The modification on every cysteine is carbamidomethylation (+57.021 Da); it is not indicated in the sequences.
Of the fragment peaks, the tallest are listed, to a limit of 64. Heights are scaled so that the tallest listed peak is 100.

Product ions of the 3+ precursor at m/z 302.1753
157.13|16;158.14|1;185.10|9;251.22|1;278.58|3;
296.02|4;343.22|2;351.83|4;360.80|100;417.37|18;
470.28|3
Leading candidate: ALLHASHR
Certainty: 0.90
Modifications: none
Chemical formula: C39H65N15O10
Precursor mass error: +0.2 ppm
Share of listed intensity explained: 95%
Cleavages seen: 3 of 7
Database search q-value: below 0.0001
Order taken from the database: L3-H4, A5-R8
Peak assignments:
470.28 → y4+
360.80 → y6++ +LH
417.37 → y7++ +L
278.58 → y7+++
185.10 → b2+ +AL
351.83 → y6-H2O++
157.13 → a2+ or y1-H2O+

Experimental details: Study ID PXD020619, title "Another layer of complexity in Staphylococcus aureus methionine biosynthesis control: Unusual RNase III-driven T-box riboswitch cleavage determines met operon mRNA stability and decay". The sample derives from Staphylococcus aureus subsp. aureus str. Newman. The sample: strain: Newman; material: cells; medium: chemically defined medium without methionine; treatment: methionine addition after methionine deprivation; dose: 10 mM methionine; time: 60 min after methionine addition; method: Orbitrap Elite, label-free. The enzyme used for digestion was trypsin. MS2 fragmentation method: CID. The fragment scans are low resolution (about ±0.5 m/z).